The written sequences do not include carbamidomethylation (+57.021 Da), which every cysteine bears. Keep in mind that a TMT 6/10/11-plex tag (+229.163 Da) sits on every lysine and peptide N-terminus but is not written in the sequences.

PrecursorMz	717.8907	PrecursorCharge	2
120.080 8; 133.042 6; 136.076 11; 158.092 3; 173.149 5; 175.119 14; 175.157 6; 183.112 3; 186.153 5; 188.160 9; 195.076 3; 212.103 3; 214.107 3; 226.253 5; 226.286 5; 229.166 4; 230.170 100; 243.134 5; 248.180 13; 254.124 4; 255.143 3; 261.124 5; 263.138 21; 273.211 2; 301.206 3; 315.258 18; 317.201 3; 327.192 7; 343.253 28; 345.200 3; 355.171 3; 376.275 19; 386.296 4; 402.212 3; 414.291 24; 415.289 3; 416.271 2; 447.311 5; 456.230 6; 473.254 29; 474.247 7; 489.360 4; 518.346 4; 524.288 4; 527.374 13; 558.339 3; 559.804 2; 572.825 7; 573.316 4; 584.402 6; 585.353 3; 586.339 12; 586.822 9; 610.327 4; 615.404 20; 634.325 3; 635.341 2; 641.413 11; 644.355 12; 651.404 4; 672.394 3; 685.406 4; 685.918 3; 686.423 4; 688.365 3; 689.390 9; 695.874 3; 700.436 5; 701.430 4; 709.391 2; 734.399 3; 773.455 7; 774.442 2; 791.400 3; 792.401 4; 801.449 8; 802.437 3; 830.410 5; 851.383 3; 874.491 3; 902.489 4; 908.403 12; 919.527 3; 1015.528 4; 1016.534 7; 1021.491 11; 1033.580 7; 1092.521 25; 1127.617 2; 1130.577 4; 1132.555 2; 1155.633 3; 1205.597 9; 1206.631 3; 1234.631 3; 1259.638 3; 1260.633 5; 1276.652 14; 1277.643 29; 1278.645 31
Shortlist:
#1 LALGGCTNRPF - almost certain
Modified residues: only the fixed ones
Elemental formula: C60[13C]4H104N17[15N]O17S
Monoisotopic mass: 1433.7652 Da
Mass error: +1.1 ppm
Intensity explained: 42%
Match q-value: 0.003
Source protein: Small ribosomal subunit protein bS16m (MRPS16, Q9Y3D3)
Neutral mass: 1433.767 Da
Specificity: one end was not made by the enzyme
Order not shown by the fragments: none
Marked peaks: 263.138 [y2 +PF], 634.325 [y5 +TNR], 851.383 [y7 +GC], 908.403 [y8 +G], 1021.491 [y9 +L], 1092.521 [y10 +A], 343.253 [b1 +L], 414.291 [b2 +A], 527.374 [b3 +L], 584.402 [b4 +G], 641.413 [b5 +G], 801.449 [b6 +C], 902.489 [b7 +T], 1016.534 [b8 +N], 586.822 [b9^2 +R], 635.341 [b10^2 +P], 402.212 [y3-17], 315.258 [a1], 386.296 [a2], 773.455 [a6], 120.080 [imm. F], 133.042 [imm. C(cam)], 230.170 [tag ion]

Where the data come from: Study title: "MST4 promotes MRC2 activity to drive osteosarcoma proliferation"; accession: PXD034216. Organism of origin: Homo sapiens. The sample: strain: SaOS-2; material: osteosarcoma cells; tmt mix: MST4 overexpression and empty vector control, three replicates each. Digestion of the proteins employed trypsin. These are HCD spectra acquired on Orbitrap Fusion.